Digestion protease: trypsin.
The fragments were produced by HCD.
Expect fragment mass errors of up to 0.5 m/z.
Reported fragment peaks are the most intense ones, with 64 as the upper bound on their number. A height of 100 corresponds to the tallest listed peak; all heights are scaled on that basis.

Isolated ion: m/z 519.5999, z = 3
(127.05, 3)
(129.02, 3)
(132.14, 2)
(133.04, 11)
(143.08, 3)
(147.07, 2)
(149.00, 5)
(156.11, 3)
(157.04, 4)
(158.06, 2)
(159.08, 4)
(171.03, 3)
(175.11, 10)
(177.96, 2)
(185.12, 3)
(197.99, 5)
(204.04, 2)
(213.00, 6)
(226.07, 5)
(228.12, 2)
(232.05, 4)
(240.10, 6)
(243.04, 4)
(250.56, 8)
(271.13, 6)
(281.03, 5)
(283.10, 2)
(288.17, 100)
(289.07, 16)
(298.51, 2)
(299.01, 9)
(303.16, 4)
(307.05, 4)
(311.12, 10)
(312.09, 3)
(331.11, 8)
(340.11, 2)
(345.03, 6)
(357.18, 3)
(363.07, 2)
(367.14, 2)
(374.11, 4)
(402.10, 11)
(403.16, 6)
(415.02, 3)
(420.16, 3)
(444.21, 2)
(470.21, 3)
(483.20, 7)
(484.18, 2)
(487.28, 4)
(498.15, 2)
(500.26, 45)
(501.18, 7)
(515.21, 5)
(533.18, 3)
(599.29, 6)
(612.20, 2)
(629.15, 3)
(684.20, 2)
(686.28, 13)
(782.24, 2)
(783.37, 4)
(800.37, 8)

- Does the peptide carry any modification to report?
  Affirmative: carbamidomethylation on C3.

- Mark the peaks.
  [(143.08, "a2"), (171.03, "b2"), (175.11, "y1"), (250.56, "y4^2"), (271.13, "y2-NH3"), (288.17, "y2"), (331.11, "b3"), (402.10, "b4"), (483.20, "y4-NH3"), (484.18, "y4-NH3+i"), (500.26, "y4"), (501.18, "y4+i"), (515.21, "b5"), (599.29, "y5"), (612.20, "b6-NH3"), (686.28, "y6"), (800.37, "y7")]

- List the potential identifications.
  LGC(+57.02)ALNQNSVPDIR (prob. 0.99)

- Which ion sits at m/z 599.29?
  Assignment for m/z 599.29: y5, i.e. the last 5 residues (VPDIR), charge 1+.